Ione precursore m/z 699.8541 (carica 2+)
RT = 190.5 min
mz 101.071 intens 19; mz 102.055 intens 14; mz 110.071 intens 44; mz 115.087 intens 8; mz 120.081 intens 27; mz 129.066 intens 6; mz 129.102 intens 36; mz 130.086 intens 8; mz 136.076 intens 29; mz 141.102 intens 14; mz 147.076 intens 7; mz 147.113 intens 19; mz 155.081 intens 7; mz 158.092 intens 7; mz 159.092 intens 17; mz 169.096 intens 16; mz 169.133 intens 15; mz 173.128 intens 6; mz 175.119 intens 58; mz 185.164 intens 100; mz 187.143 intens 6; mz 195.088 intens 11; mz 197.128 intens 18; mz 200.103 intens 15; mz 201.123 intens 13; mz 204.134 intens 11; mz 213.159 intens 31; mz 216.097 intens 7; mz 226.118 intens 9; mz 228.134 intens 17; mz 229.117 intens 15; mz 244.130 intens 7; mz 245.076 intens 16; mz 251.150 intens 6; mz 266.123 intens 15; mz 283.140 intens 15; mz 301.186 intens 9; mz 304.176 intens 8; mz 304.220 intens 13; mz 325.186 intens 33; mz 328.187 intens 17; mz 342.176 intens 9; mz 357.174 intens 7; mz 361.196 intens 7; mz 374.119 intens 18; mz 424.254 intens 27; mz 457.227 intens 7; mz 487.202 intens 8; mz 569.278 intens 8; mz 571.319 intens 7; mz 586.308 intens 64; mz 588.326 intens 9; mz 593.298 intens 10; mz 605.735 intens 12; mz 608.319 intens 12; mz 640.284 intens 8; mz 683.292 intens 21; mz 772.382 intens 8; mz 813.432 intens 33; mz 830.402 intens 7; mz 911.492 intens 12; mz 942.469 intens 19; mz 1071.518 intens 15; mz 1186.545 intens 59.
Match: VIDEELNPQWR
Est. probability: 0.99
Modified residues: none
Calculated mass: 1397.6939 Da
Stretches of unproven order: V1-I2, L6-N7, P8-Q9
Ions assigned: 101.071 [immonium Q], 102.055 [immonium E], 158.092 [y1-NH3], 159.092 [immonium W], 175.119 [y1], 185.164 [a2], 213.159 [b2], 325.186 [int LNP], 328.187 [b3], 357.174 [int ELN], 361.196 [y2], 374.119 [int DEE], 457.227 [b4], 487.202 [int IDEE], 569.278 [y4-NH3], 586.308 [y4], 813.432 [y6], 942.469 [y7], 1071.518 [y8], 1186.545 [y9]

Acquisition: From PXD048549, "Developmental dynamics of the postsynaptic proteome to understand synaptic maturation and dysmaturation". Organisms in this study: Callithrix jacchus and Mus musculus. Recorded for this sample: health: normal; time: adult; extract: postsynaptic density fraction. Digest: trypsin. The instrument in this experiment was Q Exactive HF-X; ions were fragmented by HCD.